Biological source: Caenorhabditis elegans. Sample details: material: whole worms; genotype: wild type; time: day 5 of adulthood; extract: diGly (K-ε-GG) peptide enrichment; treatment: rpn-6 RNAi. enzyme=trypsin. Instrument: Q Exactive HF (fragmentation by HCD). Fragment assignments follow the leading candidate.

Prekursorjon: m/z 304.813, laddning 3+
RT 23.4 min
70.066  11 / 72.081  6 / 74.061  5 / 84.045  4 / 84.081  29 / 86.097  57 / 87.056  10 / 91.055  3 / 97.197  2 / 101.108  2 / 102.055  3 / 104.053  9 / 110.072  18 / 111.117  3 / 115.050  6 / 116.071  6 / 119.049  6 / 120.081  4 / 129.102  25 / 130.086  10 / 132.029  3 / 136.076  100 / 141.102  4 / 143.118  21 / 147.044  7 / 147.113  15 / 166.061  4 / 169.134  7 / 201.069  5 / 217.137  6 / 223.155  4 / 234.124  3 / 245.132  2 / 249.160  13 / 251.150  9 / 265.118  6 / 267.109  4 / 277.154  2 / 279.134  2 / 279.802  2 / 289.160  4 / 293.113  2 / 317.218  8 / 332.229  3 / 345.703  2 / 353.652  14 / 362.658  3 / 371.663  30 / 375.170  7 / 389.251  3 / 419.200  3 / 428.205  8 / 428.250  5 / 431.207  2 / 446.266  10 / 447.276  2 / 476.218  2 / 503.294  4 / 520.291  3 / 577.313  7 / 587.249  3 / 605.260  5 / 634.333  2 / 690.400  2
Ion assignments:
147.113  y1 +K
74.061  y1^2+
375.170  y2 +C(nem)
476.218  y3 +T
605.260  y4 +E
371.663  y5^2+ +H
428.205  y6^2+ +L
129.102  y1-H2O
130.086  y1-NH3
587.249  y4-H2O
362.658  y5-H2O^2+
419.200  b4-H2O
143.118  a2
84.045  imm(E-H2O)
84.081  imm(K-NH3)
86.097  imm(L/I)
101.108  imm(K)
102.055  imm(E)
110.072  imm(H)
Likeliest peptide: GLHETC(nem)K (confidence 0.99)
Modified residues: N-ethylmaleimide on C6; Elemental formula: C38H61N11O13S; Theoretical neutral mass: 911.4171 Da; Explained intensity: 43%; Species: Caenorhabditis elegans; Order not fixed by the main ion series: none